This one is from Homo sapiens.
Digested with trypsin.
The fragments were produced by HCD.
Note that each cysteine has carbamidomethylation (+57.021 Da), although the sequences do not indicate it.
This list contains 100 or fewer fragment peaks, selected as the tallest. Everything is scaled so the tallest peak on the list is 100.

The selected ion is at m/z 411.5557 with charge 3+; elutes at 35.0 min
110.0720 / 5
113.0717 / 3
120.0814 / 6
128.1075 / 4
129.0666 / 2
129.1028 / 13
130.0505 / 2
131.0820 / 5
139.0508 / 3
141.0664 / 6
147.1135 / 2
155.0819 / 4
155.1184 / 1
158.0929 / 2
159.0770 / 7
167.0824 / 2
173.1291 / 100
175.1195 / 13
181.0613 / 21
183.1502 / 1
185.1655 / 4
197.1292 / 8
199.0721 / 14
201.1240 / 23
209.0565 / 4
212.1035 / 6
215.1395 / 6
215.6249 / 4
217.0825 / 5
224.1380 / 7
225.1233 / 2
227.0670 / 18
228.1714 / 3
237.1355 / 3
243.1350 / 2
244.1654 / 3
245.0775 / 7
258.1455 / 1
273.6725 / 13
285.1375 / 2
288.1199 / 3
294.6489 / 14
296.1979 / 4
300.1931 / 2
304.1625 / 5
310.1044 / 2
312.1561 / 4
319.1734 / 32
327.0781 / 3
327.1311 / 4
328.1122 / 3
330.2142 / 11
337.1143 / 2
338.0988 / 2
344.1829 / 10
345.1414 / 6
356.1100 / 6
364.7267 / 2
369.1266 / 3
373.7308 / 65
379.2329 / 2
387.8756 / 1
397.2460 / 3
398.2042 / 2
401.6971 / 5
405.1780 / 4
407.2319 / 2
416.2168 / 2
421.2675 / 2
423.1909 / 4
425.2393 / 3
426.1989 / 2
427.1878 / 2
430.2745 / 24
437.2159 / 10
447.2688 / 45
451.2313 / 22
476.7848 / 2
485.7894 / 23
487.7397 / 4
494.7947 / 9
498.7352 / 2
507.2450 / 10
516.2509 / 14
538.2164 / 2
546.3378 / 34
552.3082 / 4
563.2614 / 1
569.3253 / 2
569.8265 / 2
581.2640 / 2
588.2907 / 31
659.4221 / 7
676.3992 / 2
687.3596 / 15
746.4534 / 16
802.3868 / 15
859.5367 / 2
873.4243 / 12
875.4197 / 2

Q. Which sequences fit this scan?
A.
- EDELSLVKGSR (99%)

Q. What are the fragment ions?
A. 173.1291 = internal LS-CO, 373.7308 = y7++, 447.2688 = y4, 546.3378 = y5, 319.1734 = y3, 430.2745 = y8++, 485.7894 = y9-H2O++, 201.1240 = internal LS, 227.0670 = b2-H2O, 746.4534 = y7, 175.1195 = y1, 273.6725 = y5++, 330.2142 = y6++, 494.7947 = y9++, 659.4221 = y6, 245.0775 = b2, 224.1380 = y4++, 356.1100 = b3-H2O, 215.1395 = internal EL-CO, 217.0825 = a2, 552.3082 = y10++, 215.6249 = y4-NH3++, 228.1714 = internal VK, 225.1233 = internal EL-H2O, 243.1350 = internal EL, 364.7267 = y7-H2O++, 158.0929 = y1-NH3, 859.5367 = y8, 421.2675 = y8-H2O++, 300.1931 = internal SLV

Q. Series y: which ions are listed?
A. y1, y3, y4, y5, y6, y7, y8, y9 and y10.

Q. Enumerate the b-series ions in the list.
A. b2.